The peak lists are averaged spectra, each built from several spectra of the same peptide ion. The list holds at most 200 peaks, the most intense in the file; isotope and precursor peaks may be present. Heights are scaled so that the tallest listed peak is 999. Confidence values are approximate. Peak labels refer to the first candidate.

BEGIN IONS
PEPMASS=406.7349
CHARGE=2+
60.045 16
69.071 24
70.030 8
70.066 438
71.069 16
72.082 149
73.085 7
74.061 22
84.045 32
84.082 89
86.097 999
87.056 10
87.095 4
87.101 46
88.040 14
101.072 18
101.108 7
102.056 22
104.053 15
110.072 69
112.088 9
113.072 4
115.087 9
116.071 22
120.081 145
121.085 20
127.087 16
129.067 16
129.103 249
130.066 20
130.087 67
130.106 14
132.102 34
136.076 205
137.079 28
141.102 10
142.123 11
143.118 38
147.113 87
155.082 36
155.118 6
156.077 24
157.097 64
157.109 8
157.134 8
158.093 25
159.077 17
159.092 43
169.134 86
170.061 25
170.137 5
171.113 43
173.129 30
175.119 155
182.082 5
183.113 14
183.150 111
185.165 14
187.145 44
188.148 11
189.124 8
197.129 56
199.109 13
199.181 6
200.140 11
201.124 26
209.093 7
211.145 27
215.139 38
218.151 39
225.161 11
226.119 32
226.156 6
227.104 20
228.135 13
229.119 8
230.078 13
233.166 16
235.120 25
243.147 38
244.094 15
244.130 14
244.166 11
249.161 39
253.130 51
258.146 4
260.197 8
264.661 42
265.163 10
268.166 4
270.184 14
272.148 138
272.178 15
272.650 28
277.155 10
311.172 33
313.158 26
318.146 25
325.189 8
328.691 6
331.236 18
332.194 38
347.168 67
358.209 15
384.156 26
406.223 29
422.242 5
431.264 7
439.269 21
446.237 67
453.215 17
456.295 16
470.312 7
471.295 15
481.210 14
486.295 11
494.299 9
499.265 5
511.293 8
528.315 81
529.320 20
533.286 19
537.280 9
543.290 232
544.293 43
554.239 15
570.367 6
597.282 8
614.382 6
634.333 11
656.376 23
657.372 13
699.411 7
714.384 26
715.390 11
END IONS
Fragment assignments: 175.119: y1, 347.168: y3, 446.237: y4, 543.290: y5, 272.148: y5++, 656.376: y6, 328.691: y6++, 157.097: b2, 270.184: b3, 157.109: y1-H2O, 158.093: y1-NH3, 129.103: a2, 169.134: PV-CO internal, 183.150: LP-CO internal, 197.129: PV internal, 211.145: LP internal, 70.066: Imm-P, 72.082: Imm-V, 86.097: Imm-L/I, 88.040: Imm-D, 112.088: Imm-R-NH3, 71.069: Imm-P M+1, 73.085: Imm-V M+1, 87.101: Imm-L/I M+1, 130.106: a2 M+1, 170.137: PV-CO internal M+1, 272.650: y5++ M+1, 544.293: y5 M+1, 657.372: y6 M+1
First choice: GVLPVGDR, 99%
PTMs: none
Protein's organism: Escherichia coli
Residues whose order the peaks leave open: G1-V2, G6-D7

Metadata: The biological source of the sample is Escherichia coli. The fragments were produced by HCD.